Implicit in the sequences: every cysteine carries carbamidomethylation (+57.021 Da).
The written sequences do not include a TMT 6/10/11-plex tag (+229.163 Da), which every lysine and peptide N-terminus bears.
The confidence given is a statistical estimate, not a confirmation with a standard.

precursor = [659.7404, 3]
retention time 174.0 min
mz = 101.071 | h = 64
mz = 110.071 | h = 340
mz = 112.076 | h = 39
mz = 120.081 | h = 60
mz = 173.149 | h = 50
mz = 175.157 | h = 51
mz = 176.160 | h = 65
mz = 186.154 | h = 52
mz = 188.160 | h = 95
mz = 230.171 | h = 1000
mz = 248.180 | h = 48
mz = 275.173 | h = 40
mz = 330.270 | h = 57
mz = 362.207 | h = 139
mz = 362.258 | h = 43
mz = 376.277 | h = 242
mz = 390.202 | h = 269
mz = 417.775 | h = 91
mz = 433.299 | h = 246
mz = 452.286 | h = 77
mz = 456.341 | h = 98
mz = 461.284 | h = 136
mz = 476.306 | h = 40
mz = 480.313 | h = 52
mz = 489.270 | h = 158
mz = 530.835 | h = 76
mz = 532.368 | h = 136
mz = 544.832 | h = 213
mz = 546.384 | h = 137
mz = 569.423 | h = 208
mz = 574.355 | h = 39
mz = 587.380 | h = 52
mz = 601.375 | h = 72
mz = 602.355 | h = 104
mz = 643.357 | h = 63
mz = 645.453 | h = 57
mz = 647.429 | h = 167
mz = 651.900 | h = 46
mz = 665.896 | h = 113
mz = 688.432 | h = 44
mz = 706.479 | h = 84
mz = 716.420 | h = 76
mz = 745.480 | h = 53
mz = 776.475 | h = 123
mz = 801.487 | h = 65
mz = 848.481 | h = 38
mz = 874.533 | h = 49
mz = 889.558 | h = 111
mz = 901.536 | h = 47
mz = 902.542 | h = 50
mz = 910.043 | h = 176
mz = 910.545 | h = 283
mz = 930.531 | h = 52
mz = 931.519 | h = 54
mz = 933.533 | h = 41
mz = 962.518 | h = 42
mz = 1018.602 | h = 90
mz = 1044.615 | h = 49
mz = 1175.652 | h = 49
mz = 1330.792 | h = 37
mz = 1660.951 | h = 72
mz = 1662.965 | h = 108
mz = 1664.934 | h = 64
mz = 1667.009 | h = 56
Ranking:
  CVLKELETLGK (prob. 0.99)
Modifications: only the fixed ones
Error: +2.3 ppm
Backbone bonds with an ion: 10 of 10
Source protein: rRNA-processing protein UTP23 homolog (Utp23, Q9CX11)
Identified fragments: 376.277 [y1+]; 433.299 [y2+]; 546.384 [y3+]; 647.429 [y4+]; 776.475 [y5+]; 889.558 [y6+]; 1018.602 [y7+]; 688.432 [y8++]; 390.202 [b1+]; 489.270 [b2+]; 602.355 [b3+]; 480.313 [b4++]; 544.832 [b5++]; 601.375 [b6++]; 1330.792 [b7+]; 665.896 [b7++]; 716.420 [b8++]; 362.207 [a1+]; 574.355 [a3+]; 230.171 [intact tag]

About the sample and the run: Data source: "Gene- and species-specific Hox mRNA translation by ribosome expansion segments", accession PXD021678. organism=Mus musculus. Recorded for this sample: strain: C3H/10T1/2; material: cell lysate; extract: 4xS1m aptamer RNA pulldown, RNase A eluate. Digestion was done with trypsin. Instrument: LTQ Orbitrap Elite; fragmentation: HCD.